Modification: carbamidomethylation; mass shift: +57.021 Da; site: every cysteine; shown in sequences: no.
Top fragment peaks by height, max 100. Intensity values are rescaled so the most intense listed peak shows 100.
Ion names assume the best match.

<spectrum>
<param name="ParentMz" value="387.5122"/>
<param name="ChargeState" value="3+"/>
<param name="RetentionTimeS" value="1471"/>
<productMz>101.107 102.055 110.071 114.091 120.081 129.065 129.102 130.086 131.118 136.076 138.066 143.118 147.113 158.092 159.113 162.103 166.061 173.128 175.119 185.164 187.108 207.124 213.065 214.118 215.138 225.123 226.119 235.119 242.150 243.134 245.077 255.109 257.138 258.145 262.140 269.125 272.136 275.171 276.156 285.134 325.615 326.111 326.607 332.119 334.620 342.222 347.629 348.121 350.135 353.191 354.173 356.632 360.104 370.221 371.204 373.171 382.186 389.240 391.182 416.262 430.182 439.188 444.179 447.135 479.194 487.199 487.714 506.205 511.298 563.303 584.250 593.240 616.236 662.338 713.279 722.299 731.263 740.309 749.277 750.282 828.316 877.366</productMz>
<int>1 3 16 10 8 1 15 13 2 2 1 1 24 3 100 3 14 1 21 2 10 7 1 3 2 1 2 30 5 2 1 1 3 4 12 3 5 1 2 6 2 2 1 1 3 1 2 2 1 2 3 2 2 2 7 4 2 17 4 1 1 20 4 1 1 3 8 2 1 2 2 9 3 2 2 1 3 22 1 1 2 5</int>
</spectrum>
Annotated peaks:
mz,ion
147.113,y1 +K
262.140,y2 +D
391.182,y3 +E
506.205,y4 +D
593.240,y5 +S
740.309,y6 +F
877.366,y7 +H
439.188,y7(2+)
487.714,y8(2+) +P
187.108,b2 +SV
129.102,y1-H2O
130.086,y1-NH3
373.171,y3-H2O
722.299,y6-H2O
430.182,y7-H2O(2+)
159.113,a2
207.124,int(PH-CO)
235.119,int(PH)
245.077,int(DE)
257.138,int(HF-CO)
285.134,int(HF)
350.135,int(FSD)
360.104,int(DED)
382.186,int(PHF)
447.135,int(SDED)
584.250,int(PHFSD)
101.107,immonium K
102.055,immonium E
110.071,immonium H
120.081,immonium F
Leading candidate: SVPHFSDEDK
Reliability: confident, 99%
Other candidates: none in contention
Theoretical neutral mass: 1159.5146 Da
Explained intensity: 67%
Backbone bonds with an ion: 8 of 9
Precursor neutral mass: 1159.515 Da

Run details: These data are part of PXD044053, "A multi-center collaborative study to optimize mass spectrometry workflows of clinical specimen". In terms of species, the sample is from Homo sapiens. Proteins were digested with trypsin. Precursors were fragmented using HCD.